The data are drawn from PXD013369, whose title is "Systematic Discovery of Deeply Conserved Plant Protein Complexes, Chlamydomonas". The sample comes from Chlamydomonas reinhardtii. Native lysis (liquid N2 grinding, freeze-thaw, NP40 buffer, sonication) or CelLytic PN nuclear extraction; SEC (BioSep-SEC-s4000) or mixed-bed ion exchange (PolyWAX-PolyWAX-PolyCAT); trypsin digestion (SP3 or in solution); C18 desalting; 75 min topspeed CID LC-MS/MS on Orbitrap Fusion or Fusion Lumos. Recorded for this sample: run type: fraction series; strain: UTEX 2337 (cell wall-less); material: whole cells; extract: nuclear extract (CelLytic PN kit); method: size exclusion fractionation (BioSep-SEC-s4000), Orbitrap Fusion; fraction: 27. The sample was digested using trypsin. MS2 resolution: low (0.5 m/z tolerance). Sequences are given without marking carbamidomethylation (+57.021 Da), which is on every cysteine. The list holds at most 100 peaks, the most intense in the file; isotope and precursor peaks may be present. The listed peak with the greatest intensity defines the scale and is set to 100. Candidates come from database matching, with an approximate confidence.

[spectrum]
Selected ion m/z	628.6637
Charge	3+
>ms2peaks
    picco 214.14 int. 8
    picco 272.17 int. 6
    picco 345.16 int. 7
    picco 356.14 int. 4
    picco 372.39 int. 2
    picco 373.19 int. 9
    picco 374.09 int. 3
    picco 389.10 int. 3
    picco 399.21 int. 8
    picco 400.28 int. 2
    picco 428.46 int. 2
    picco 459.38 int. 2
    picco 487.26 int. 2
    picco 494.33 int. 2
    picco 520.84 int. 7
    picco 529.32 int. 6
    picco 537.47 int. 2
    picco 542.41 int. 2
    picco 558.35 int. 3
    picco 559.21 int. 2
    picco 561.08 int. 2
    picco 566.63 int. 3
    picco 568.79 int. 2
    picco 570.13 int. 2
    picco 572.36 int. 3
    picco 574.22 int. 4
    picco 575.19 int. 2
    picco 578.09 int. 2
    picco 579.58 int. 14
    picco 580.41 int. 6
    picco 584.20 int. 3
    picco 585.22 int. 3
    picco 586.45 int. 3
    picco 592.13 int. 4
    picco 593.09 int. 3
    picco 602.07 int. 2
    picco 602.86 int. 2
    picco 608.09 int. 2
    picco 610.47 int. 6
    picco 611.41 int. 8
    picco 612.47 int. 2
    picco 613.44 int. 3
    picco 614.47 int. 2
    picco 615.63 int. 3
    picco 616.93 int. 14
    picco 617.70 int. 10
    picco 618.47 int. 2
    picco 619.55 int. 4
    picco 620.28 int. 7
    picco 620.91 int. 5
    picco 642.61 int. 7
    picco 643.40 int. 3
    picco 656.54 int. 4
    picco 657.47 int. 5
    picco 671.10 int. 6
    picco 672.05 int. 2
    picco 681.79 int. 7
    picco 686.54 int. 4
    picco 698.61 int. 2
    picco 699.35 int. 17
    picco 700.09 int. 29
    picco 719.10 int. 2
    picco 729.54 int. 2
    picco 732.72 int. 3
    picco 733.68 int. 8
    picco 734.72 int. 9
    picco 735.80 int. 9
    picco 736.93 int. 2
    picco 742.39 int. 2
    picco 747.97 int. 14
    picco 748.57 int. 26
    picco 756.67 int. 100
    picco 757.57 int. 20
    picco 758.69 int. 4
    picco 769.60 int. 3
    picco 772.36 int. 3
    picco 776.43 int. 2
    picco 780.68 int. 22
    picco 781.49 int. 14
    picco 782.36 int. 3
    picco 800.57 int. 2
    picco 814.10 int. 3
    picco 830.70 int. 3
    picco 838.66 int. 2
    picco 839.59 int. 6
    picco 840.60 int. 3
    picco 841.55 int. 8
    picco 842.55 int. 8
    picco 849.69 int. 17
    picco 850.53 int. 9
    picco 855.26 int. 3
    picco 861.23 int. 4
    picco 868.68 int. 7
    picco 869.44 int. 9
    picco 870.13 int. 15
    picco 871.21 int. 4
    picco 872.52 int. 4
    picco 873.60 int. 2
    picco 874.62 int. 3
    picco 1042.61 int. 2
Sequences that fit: {"WWNGGPAQTSSVAGLKPK": "99%"}
Formula: C86H130N24O24 | Precursor mass error: +0.2 ppm | Bonds covered: 5 of 17 | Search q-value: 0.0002 | Source protein: Peptidase C1A papain C-terminal domain-containing protein (CHLRE_17g697300v5, A0A2K3CNP0) | Location: 1250-1267 | Taxon: Chlamydomonas reinhardtii | Residues the ladder does not order: G4-V12, G14-K18
Peak labels:
a2+: 345.16
b2+: 373.19
b2+ isotope: 374.09
b3+: 487.26
y5+: 542.41
y6+: 613.44
y15++: 699.35
y16++: 756.67
y17++: 849.69
b17++ or a8+: 869.44